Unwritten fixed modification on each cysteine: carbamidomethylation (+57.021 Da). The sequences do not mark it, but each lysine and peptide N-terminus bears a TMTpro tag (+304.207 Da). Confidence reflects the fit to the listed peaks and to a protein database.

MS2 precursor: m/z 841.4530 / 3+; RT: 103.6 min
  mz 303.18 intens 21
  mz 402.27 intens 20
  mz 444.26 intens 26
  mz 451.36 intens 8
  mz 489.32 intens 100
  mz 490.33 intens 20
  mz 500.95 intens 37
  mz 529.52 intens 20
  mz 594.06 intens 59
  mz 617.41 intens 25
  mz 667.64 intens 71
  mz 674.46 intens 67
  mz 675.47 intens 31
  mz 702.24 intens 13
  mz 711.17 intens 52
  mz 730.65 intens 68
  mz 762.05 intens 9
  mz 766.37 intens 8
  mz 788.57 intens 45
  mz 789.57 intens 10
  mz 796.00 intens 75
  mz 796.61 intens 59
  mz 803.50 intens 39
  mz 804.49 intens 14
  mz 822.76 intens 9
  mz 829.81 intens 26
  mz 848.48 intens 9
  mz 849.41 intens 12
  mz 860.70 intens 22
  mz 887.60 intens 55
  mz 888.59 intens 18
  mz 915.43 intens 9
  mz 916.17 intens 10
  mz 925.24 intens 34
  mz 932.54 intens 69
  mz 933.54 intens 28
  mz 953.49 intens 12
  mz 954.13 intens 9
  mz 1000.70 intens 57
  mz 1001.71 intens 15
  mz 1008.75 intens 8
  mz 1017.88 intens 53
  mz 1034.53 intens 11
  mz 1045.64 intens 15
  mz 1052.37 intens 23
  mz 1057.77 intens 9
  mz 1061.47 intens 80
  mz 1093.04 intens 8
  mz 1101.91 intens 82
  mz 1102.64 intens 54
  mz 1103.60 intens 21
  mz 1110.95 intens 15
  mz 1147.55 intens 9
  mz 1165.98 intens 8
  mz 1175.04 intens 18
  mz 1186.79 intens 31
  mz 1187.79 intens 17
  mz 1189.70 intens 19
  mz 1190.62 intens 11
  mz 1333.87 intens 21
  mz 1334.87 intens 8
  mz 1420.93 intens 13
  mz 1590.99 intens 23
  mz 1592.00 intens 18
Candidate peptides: {"EIGAIVLGEFSGIEEGQSVQR": "confident, 99%"}
Modified residues: only the fixed ones
Molecular formula: C104[13C]7H181N27[15N]2O37
Mass error: +0.9 ppm
Matched intensity: 84%
Cleavages seen: 16 of 20
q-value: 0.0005
From protein: ATP synthase subunit alpha (atpA, A0A5P2ANE4)
Position in protein: 74-94
Measured neutral mass: 2521.337 Da
Identified fragments:
- y4, 489.32
- b19-H2O++, 1101.91
- b18++, 1061.47
- b13++, 796.00
- b10++, 667.64
- y8, 932.54
- b12-H2O++, 730.65
- y6, 674.46
- b9++, 594.06
- b7, 1000.70
- b6, 887.60
- y10, 1102.64
- b17++, 1017.88
- b11++, 711.17
- b5, 788.57
- y7, 803.50
- b15++, 925.24
- b9, 1186.79
- y8 M+1, 933.54
- y5, 617.41
- b13, 1590.99
- b18-H2O++, 1052.37
- b14++, 860.70
- y2, 303.18
- y10 M+1, 1103.60
- b10, 1333.87
- b8++ or b2-H2O, 529.52
- y3, 402.27
- y4 M+1, 490.33
- y11, 1189.70
- b13 M+1, 1592.00
- b20++, 1175.04
- b6 M+1, 888.59
- b9 M+1, 1187.79
- b19++, 1110.95
- b7 M+1, 1001.71
- y9, 1045.64
- y7 M+1, 804.49
- b11, 1420.93
- b16++, 953.49
- y11 M+1, 1190.62
- b5 M+1, 789.57
- y14++, 762.05
- b8, 1057.77
- b10 M+1, 1334.87
- b20-H2O++, 1165.98
- b17-H2O++, 1008.75

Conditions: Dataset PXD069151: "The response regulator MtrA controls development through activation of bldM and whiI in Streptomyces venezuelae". Sample organism: Streptomyces venezuelae. Sample details: strain: NRRL B-65442; material: mycelium from agar colonies; time: 5 days; mixed channels: wild type and mtrA deletion, each on MYM agar and R2YE agar; genome: NZ_CP018074.1. Protease for the digest: trypsin. Precursors were fragmented using CID; instrument: Orbitrap Eclipse. Low-resolution MS/MS; allow 0.5 m/z on fragment masses.